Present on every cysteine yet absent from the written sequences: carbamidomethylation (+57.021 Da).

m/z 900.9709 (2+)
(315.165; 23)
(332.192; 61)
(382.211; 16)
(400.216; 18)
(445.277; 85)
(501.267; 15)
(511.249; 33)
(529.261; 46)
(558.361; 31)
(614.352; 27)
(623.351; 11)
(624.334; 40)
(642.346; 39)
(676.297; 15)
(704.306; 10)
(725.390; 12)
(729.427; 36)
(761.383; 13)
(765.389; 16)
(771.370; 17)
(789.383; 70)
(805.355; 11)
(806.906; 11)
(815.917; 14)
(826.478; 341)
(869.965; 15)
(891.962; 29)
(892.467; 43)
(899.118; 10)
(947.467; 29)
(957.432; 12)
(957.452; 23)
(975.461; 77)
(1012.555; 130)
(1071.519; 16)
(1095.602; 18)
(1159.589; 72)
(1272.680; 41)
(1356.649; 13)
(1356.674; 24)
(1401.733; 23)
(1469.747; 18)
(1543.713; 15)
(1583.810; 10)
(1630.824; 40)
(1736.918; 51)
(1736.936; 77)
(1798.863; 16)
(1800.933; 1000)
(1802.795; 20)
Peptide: LGTGAELM[+15.9949]WPGNIIQGK
Match probability: 0.99
Also possible: n/a
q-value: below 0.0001
Precursor neutral mass: 1799.927 Da
Order not shown by the fragments: L1-G2, G4-A5, G11-N12, Q15-K17
Fragment matches:
ion	m/z
y_3	332.192
y_4	445.277
y_5	558.361
y_7	729.427
y_8	826.478
y_9	1012.555
y_10	1159.589
y_11	1272.680
y_12	1401.733
y_14^2+	765.389
y_15	1630.824
y_15^2+	815.917
b_5	400.216
b_6	529.261
b_7	642.346
b_8	789.383
b_9	975.461
b_13	1356.674
b_14	1469.747
y_3-NH3	315.165
y_10-CH4SO	1095.602
y_15-H2O^2+	806.906
b_5-H2O	382.211
b_6-H2O	511.249
b_7-H2O	624.334
b_8-H2O	771.370
b_9-H2O	957.452
a_6	501.267
a_7	614.352
a_8	761.383
a_9	947.467
parent-H2O^2+	891.962
parent-NH3^2+	892.467
parent	1800.933
int(PGNIIQ)	623.351

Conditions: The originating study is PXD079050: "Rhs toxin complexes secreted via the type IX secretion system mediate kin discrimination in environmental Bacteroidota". Organism: Chryseobacterium nematophagum. Experimental condition: material: culture supernatant (secreted proteins); time: overnight culture; extract: TCA precipitation. Proteolysis: trypsin. Acquired on timsTOF HT.